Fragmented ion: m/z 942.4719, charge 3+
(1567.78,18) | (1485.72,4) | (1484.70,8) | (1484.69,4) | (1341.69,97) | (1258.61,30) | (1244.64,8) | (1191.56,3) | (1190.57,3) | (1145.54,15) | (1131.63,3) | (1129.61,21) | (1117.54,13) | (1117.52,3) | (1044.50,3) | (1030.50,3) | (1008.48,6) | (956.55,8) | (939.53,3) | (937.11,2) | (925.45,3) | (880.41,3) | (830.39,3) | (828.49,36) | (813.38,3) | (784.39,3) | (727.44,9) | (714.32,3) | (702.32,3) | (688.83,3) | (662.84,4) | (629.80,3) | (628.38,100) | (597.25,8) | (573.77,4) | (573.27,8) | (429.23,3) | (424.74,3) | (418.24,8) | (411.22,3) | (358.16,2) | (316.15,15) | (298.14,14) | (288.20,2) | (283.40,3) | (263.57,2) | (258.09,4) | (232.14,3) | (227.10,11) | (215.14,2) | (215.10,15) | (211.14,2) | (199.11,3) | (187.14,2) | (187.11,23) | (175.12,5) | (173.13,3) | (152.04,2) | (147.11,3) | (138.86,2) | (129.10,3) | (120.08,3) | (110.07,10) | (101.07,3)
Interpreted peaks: 175.12 -> y1; 232.14 -> y2; 418.24 -> y4; 628.38 -> y6; 727.44 -> y7; 828.49 -> y8; 956.55 -> y9; 1244.64 -> y12; 1341.69 -> y13; 1567.78 -> y15; 784.39 -> y15++; 215.10 -> b2; 316.15 -> b3; 429.23 -> b4; 880.41 -> b8; 1008.48 -> b9; 1145.54 -> b10; 573.27 -> b10++; 1258.61 -> b11; 629.80 -> b11++; 1484.70 -> b13; 939.53 -> y9-NH3; 662.84 -> y13-NH3++; 1190.57 -> y22-NH3++; 298.14 -> b3-H2O; 411.22 -> b4-H2O; 187.11 -> a2; 1117.54 -> a10; 187.14 -> TL-CO internal; 199.11 -> PE-CO internal; 211.14 -> LP internal; 215.14 -> TL internal; 227.10 -> PE internal; 258.09 -> PGC internal; 101.07 -> imm. Q; 110.07 -> imm. H
Proposed sequence: DVTLQGEHQHLPEPGCQQTVPLSVGR
Estimated probability: 99%
Modified residues: none
Elemental formula: C120H193N37O40S
Backbone bonds with an ion: 16 of 25
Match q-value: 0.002
Protein: Methenyltetrahydrofolate synthase domain-containing protein (MTHFSD, Q2M296)
Order not fixed by the main ion series: D1-V2, Q5-H8, P12-E13, G15-Q17, P21-L22, S23-V24

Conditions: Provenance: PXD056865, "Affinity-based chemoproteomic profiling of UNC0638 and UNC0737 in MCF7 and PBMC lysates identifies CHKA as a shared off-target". The sample derives from Homo sapiens. The sample: strain: MCF7; material: whole cell lysate; extract: affinity pull-down on immobilised UNC0965 (biotinylated UNC0638). The proteins were cleaved with trypsin. Spectrometer: Q Exactive. Fragments with a clear isotope pattern were recalculated as singly charged ions.